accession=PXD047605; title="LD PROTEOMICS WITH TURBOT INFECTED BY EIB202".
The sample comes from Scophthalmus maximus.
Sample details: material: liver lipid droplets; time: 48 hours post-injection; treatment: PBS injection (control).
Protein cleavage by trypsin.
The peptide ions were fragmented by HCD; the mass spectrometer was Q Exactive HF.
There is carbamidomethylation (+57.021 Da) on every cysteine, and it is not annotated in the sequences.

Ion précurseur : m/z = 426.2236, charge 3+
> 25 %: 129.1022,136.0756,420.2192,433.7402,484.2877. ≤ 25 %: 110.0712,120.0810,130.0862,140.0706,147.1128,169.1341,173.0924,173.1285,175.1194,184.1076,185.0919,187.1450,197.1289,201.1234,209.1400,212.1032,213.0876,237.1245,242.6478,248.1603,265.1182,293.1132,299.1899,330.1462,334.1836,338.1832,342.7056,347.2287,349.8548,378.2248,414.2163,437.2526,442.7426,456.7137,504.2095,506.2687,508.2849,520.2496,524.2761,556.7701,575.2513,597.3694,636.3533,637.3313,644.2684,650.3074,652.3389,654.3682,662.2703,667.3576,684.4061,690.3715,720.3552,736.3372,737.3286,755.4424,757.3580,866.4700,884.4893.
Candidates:
* QTYEASIHVTK, 99%
Modifications: none
Theoretical neutral mass: 1275.6459 Da
Precursor error: +2.4 ppm
Explained intensity: 73%
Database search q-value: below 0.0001
Order not shown by the fragments: Q1-T2
Fragment assignments: imm. Y (136.0756) | y8-H2O(2+) (433.7402) | p-H2O(3+) (420.2192) | y1-H2O (129.1022) | y4 (484.2877) | y7(2+) (378.2248) | y7 (755.4424) | imm. H (110.0712) | y1 (147.1128) | TY internal (265.1182) | y6 (684.4061) | y4(2+) (242.6478) | YE internal (293.1132) | y1-NH3 (130.0862) | SI-CO internal (173.1285) | TY-CO internal (237.1245) | y3 (347.2287) | y2 (248.1603) | b8-H2O(2+) (456.7137) | y6(2+) (342.7056) | y8 (884.4893) | b4-H2O (504.2095) | y5 (597.3694) | y9(3+) (349.8548) | SIH internal (338.1832) | b2-H2O (212.1032) | y8(2+) (442.7426) | y9(2+) (524.2761) | b2-NH3 (213.0876) | SI internal (201.1234) | b5-H2O (575.2513) | y8-H2O (866.4700) | b10-H2O(2+) (556.7701) | y5(2+) (299.1899) | SIHV internal (437.2526)